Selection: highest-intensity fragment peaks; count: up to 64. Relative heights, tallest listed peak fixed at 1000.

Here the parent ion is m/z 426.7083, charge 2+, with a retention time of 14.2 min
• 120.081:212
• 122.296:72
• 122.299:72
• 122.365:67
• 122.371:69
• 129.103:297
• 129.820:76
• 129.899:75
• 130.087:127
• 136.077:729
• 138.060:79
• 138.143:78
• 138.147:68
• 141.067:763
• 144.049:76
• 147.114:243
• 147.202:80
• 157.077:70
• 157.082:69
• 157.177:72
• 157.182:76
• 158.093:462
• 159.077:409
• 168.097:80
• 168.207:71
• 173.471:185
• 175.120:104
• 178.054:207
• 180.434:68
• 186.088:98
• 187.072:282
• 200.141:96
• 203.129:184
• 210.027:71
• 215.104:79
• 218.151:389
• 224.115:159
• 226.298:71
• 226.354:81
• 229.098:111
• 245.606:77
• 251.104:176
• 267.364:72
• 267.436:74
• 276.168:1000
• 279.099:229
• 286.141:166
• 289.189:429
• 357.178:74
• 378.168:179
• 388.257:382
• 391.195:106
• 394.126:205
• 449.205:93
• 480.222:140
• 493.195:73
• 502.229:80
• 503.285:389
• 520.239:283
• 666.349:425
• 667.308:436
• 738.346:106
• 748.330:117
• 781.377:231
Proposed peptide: ADYDVAAK [99%]
From protein: DNA-directed RNA polymerase subunit beta (rpoB, Q1Q128)
Location: 217-224
Taxon: Kuenenia stuttgartiensis
Specificity: one end was not made by the enzyme
Residues whose order the peaks leave open: none
Explained peaks:
129.103 → y1-H2O
130.087 → y1-NH3
136.077 → immonium Y
147.114 → y1
159.077 → a2
187.072 → b2
200.141 → y2-H2O
218.151 → y2
286.141 → internal DVA
289.189 → y3
357.178 → internal DVAA
378.168 → internal YDV
388.257 → y4
391.195 → y7²⁺
394.126 → internal DYD
449.205 → internal YDVA
493.195 → internal DYDV
503.285 → y5
666.349 → y6
781.377 → y7

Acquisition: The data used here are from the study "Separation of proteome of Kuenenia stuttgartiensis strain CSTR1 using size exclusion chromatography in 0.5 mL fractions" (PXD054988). Sample organism: Candidatus Kuenenia stuttgartensis. Conditions of this sample: run type: fraction series; strain: CSTR1; material: cell extract; extract: size exclusion fraction F4 (0.5 mL); fraction: F4. Digestion protease: trypsin. Run on Orbitrap Fusion, fragmented with HCD.